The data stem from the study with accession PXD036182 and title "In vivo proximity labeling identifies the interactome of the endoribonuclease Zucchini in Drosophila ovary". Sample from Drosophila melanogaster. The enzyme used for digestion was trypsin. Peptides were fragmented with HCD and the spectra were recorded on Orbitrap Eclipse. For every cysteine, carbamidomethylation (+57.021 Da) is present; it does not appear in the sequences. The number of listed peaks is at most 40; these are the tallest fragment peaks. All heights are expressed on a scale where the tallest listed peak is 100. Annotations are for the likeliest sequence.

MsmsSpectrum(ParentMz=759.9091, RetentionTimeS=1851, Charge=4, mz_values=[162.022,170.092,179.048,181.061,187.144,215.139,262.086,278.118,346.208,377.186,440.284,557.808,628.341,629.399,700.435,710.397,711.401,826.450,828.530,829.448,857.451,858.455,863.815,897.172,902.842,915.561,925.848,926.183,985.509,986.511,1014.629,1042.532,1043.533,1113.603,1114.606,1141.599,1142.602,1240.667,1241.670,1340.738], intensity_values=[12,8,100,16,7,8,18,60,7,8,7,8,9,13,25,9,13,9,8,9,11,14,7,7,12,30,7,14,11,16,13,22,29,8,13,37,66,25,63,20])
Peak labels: y4 346.208 | y7 +GII 629.399 | y8 +A 700.435 | y9 +K 828.530 | y10 +S 915.561 | y11 +V 1014.629 | y26+++ 863.815 | y28+++ +SV 925.848 | b2 +NM(+15.99) 262.086 | y28+++ isotope 926.183
Rank 1: NM(+15.99)SVIAHVDHGKSTLTDSLVSKAGIIAGAK
Probability: 0.90
Modifications: oxidation on M2 | Calculated mass: 3035.6074 Da | Mass error: -0.0 ppm | Source protein: Eukaryotic translation elongation factor 2 (eEF2, P13060) | Location: 21-50 | Protein's organism: Drosophila melanogaster | Measured neutral mass: 3035.607 Da | Order not shown by the fragments: N1-M2, S3-V4, I5-L19, G24-I26, A27-K30